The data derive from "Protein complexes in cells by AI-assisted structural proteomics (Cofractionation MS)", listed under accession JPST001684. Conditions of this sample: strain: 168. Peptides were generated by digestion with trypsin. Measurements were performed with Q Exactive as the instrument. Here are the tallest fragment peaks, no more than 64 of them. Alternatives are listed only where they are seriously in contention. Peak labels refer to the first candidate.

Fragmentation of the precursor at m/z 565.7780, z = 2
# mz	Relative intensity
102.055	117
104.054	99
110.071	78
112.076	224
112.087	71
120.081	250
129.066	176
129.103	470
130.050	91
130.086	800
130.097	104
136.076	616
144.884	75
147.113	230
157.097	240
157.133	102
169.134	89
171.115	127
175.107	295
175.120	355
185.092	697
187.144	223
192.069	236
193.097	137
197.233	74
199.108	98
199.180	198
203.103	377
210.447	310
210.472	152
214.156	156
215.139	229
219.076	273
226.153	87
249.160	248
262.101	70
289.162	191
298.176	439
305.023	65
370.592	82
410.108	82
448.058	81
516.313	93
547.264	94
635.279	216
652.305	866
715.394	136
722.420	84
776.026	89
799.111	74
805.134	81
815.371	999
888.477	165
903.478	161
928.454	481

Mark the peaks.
{"175.120": "y1 +R", "289.162": "y2 +N", "652.305": "y5 +SFE", "815.371": "y6 +Y", "928.454": "y7 +L", "203.103": "b2 +TT", "547.264": "y4-H2O", "635.279": "y5-NH3", "185.092": "b2-H2O", "298.176": "b3-H2O", "175.107": "a2", "187.144": "int TL-CO", "215.139": "int TL", "102.055": "immonium E", "112.087": "immonium R-NH3", "120.081": "immonium F", "136.076": "immonium Y"}

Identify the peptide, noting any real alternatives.
TTLYSFENR
Reliability: very strong, 99%

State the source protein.
Adapter protein MecA 1 (mecA, P37958), residues 152 to 160.

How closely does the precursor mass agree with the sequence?
The m/z calculates to 565.7775, so the error is +0.9 ppm.